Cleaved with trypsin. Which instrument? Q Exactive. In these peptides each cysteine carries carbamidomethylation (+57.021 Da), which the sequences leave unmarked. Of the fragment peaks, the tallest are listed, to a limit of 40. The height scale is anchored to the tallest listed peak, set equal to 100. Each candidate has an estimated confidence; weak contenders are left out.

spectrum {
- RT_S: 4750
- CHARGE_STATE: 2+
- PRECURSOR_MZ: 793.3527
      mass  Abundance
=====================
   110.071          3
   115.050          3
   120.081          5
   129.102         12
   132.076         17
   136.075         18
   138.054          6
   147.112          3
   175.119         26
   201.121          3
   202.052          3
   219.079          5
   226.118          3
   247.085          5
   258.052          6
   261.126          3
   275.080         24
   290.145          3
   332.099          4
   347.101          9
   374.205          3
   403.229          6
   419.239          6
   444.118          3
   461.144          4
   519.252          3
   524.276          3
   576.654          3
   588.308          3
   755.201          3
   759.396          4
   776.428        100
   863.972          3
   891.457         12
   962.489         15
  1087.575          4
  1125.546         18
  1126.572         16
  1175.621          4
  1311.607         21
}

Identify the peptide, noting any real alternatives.
NCGEYADPYIIDR
ID confidence: very high, 99%

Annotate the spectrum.
mz,ion
136.075,immonium Y
175.119,y1
247.085,a2
258.052,b2-NH3
275.080,b2
290.145,y2
332.099,b3
347.101,CGE internal
374.205,PYI internal
403.229,y3
444.118,b4-NH3
461.144,b4
759.396,y6-NH3
776.428,y6
891.457,y7
962.489,y8
1125.546,y9
1311.607,y11

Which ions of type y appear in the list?
y1, y2, y3, y6, y7, y8, y9 and y11.

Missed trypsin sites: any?
Zero missed sites.

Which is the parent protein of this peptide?
LHFPL (MEDL_50465, A0A8S3U7G5), residues 169 to 181.

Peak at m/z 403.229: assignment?
At m/z 403.229: y3, corresponding to the last 3 residues (IDR), charge 1+.